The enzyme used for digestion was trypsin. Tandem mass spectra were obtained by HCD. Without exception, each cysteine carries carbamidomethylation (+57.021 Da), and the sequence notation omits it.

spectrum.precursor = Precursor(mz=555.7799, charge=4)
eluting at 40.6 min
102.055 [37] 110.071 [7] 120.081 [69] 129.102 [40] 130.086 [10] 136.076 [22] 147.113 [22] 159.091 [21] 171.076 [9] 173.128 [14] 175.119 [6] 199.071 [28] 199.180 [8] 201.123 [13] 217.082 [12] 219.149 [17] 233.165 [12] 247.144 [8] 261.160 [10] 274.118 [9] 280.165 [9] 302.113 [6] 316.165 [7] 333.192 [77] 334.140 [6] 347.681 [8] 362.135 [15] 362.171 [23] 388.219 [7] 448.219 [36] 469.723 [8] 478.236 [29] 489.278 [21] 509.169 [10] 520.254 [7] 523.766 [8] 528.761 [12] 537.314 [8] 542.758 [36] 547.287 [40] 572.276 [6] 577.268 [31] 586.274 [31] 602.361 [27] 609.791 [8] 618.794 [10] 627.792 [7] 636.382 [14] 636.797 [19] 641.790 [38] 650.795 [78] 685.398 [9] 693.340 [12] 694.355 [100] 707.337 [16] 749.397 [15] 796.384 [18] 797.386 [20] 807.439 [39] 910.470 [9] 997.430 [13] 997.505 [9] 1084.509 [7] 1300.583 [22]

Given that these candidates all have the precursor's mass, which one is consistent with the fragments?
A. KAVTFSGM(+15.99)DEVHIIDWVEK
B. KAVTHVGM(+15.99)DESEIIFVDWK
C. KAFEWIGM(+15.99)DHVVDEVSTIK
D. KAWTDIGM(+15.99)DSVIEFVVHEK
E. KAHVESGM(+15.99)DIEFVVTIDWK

Answer: B
Match counts for b and y ions: 1 for A, 17 for B, 2 for C, 1 for D and 7 for E.

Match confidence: very strong
Identified fragments:
m/z 102.055: imm E
m/z 110.071: imm H
m/z 120.081: imm F
m/z 129.102: y1-H2O
m/z 130.086: y1-NH3
m/z 147.113: y1
m/z 159.091: imm W
m/z 173.128: VT-CO internal
m/z 199.071: ES-H2O internal
m/z 201.123: VT internal
m/z 217.082: ES internal
m/z 219.149: FV-CO internal
m/z 233.165: IF-CO internal
m/z 247.144: FV internal
m/z 261.160: IF internal
m/z 274.118: DW-CO internal
m/z 302.113: DW internal
m/z 316.165: y2-NH3
m/z 333.192: y2
m/z 347.681: y5 2+
m/z 362.171: b10 3+
m/z 448.219: y3
m/z 469.723: b9-NH3 2+
m/z 478.236: b9 2+
m/z 537.314: b5
m/z 542.758: b10 2+
m/z 547.287: y4
m/z 577.268: b11-H2O 2+
m/z 586.274: b11 2+
m/z 636.382: b6
m/z 641.790: b12-H2O 2+
m/z 650.795: b12 2+
m/z 694.355: y5
m/z 707.337: b13 2+
m/z 807.439: y6
m/z 1084.509: b10
m/z 1300.583: b12